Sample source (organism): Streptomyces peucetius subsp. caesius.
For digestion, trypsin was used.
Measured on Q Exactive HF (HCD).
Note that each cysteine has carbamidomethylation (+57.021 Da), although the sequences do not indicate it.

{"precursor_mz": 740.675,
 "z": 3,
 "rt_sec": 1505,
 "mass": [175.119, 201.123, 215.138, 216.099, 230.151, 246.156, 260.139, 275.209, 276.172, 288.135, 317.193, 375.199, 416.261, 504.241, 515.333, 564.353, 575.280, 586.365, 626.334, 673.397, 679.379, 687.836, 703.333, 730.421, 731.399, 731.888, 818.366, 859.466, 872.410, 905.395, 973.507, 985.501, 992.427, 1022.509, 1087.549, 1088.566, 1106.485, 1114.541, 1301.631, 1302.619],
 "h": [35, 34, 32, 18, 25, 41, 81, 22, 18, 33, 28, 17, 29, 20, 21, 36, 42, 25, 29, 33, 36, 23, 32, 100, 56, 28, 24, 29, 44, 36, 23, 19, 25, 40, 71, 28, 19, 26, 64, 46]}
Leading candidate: LEDQRTELENSSDQAEEAR [very high, 99%]
Elemental formula: C87H142N28O40
Species: Streptomyces peucetius
Order taken from the database: L1-E7
What each peak is: 175.119: y1 | 215.138: a2 | 246.156: y2 | 375.199: y3 | 504.241: y4 | 575.280: y5 | 703.333: y6 | 818.366: y7 | 872.410: b7 | 905.395: y8 | 985.501: b8 | 992.427: y9 | 1114.541: b9